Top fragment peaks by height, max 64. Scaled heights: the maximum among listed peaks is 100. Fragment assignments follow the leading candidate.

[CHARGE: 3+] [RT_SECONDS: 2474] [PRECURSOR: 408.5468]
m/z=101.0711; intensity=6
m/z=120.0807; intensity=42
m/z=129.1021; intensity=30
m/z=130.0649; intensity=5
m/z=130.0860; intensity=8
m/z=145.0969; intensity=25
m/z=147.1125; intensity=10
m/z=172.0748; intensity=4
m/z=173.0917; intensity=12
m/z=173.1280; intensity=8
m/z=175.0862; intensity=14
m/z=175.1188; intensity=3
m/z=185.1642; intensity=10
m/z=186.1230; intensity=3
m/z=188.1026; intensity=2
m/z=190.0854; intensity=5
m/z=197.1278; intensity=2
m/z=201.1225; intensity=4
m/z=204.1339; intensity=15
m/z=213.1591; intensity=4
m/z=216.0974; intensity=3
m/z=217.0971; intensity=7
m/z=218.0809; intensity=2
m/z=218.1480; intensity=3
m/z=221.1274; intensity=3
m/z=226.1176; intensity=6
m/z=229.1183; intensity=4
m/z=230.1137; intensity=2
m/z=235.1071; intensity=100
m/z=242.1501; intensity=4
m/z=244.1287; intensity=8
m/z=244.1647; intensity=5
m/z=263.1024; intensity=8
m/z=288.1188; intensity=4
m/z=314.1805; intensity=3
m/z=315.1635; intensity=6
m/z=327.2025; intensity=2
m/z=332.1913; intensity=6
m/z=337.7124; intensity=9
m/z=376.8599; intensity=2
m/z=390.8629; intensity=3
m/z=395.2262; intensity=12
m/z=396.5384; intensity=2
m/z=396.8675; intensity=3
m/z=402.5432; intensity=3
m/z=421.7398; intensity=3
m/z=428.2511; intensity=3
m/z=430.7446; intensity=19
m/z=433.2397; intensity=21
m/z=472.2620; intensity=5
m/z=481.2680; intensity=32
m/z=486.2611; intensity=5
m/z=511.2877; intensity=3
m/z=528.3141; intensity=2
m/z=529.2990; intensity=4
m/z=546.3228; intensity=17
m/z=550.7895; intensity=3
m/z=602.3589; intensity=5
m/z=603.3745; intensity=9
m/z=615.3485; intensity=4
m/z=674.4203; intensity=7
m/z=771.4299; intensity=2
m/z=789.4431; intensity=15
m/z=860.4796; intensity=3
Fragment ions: 147.11 -> y1, 204.13 -> y2, 332.19 -> y3, 433.24 -> y4, 546.32 -> y5, 674.42 -> y6, 337.71 -> y6^2+, 789.44 -> y7, 395.23 -> y7^2+, 860.48 -> y8, 430.74 -> y8^2+, 481.27 -> y9^2+, 263.10 -> b2, 129.10 -> y1-18, 130.09 -> y1-17, 186.12 -> y2-18, 314.18 -> y3-18, 315.16 -> y3-17, 528.31 -> y5-18, 529.30 -> y5-17, 771.43 -> y7-18, 421.74 -> y8-18^2+, 472.26 -> y9-18^2+, 235.11 -> a2, 402.54 -> p-18^3+, 145.10 -> internal-TA-28, 173.09 -> internal-TA, 230.11 -> internal-TQ, 244.13 -> internal-DK, 288.12 -> internal-TAD, 428.25 -> internal-ADKL, 101.07 -> Q immonium, 120.08 -> F immonium
First choice: DFTADKLTQGK
Confidence: very strong, 99%
Mods: none; Chemical formula: C53H86N14O19; Precursor mass error: -0.6 ppm; Intensity explained: 76%; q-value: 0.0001; Species: Marchantia polymorpha; Observed mass: 1222.619 Da; Stretches of unproven order: D1-F2

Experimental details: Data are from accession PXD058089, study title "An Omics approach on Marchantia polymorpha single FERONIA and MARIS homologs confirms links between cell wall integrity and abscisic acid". Sample organism: Marchantia polymorpha. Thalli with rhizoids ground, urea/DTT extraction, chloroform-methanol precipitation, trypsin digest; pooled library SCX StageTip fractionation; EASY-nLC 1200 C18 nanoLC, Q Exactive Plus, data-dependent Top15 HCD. Conditions of this sample: run type: fraction series; material: thallus with rhizoids; pooled conditions: Tak-1, Tak-2, Mpfer-1, Mpmri-1; extract: strong cation exchange fractionation; fraction: SCX fraction 5. The proteins were cleaved with trypsin. Peptides were fragmented with HCD and the spectra were recorded on Q Exactive Plus.